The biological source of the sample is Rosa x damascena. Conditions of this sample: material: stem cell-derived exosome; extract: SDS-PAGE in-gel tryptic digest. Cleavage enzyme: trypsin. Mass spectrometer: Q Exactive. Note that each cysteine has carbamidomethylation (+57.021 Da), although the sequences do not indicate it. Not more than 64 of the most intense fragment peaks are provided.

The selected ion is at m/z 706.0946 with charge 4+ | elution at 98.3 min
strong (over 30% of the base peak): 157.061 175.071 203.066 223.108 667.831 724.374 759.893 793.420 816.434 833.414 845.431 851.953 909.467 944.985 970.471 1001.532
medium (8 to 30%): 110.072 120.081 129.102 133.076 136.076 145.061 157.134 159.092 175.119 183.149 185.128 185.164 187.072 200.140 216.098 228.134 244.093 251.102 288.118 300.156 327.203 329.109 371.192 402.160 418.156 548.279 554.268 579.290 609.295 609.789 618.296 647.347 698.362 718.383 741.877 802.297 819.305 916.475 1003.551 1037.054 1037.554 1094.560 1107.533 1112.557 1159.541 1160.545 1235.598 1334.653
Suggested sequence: SDSGANTDALADALAIVQHHDAVSGTQR isolated at M+1, 98%
Monoisotopic mass: 2819.3434 Da | Backbone bonds with an ion: 20 of 27 | Protein match: Alpha-mannosidase (RchiOBHm_Chr2g0176491, A0A2P6S6R7) | Neutral mass: 2820.349 Da (M+1 peak) | Residues the ladder does not order: S1-D2, S3-A5, N6-T7, S24-Q27
Peak annotations: y1 175.12; y5 548.28; y6 647.35; y7 718.38; y8 833.41; y9 970.47; y10 1107.53; y10^2 554.27; y11 1235.60; y11^2 618.30; y12 1334.65; y12^2 667.83; y13^2 724.37; y14^2 759.89; y15^2 816.43; y16^2 851.95; y17^2 909.47; y18^2 944.99; y19^2 1001.53; y20^2 1037.05; y21^2 1094.56; b2 203.07; b5 418.16; b9 819.31; y11-H2O^2 609.30; y11-NH3^2 609.79; b4-H2O 329.11; a2 175.07; internal SG 145.06; internal AL-CO 157.13; internal AL 185.13; internal DA 187.07; internal VQ-CO 200.14; internal NT 216.10; internal VQ 228.13; internal TDA 288.12; internal DAL 300.16; internal DALA 371.19; internal ANTD 402.16; imm H 110.07; y20^2 iso1 1037.55